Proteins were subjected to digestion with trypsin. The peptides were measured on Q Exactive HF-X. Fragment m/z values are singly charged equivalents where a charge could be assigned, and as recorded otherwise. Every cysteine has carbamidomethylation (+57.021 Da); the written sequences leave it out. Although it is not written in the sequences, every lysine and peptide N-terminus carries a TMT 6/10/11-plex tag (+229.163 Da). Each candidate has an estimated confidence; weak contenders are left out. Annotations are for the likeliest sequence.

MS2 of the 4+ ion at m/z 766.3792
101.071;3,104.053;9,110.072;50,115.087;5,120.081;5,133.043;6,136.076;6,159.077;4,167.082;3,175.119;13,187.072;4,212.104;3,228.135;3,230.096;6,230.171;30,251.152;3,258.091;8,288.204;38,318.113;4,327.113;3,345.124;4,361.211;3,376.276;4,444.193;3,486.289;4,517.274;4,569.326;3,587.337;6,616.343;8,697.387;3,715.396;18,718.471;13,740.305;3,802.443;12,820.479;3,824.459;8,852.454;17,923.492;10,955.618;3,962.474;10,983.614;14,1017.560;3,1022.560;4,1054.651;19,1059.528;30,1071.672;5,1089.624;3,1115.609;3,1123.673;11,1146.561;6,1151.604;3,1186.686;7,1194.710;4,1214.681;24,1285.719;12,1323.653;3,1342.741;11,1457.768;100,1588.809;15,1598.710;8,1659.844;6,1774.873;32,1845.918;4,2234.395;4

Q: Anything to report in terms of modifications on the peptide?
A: No, there is none to report.

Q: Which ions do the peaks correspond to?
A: 175.12 y(1); 288.20 y(2); 517.27 y(4); 616.34 y(5); 802.44 y(7); 962.47 y(8); 1059.53 y(9); 1146.56 y(10); 361.21 b(1); 718.47 b(2); 983.61 b(5); 1054.65 b(6); 1214.68 b(7); 1285.72 b(8); 1342.74 b(9); 1457.77 b(10); 1588.81 b(11); 1659.84 b(12); 1774.87 b(13); 1845.92 b(14); 955.62 a(5); 1186.69 a(7); 159.08 internal AS; 187.07 internal AD; 230.10 internal PC-28; 258.09 internal PC; 318.11 internal DMA; 327.11 internal SPC-18; 345.12 internal SPC; 444.19 internal PCSV; 104.05 imm(M); 133.04 imm(C(cam)); 230.17 intact tag

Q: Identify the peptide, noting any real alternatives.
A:
1) MKPPAACAGDMADAASPCSVVNDLR (99%)

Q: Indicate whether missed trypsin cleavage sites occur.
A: No.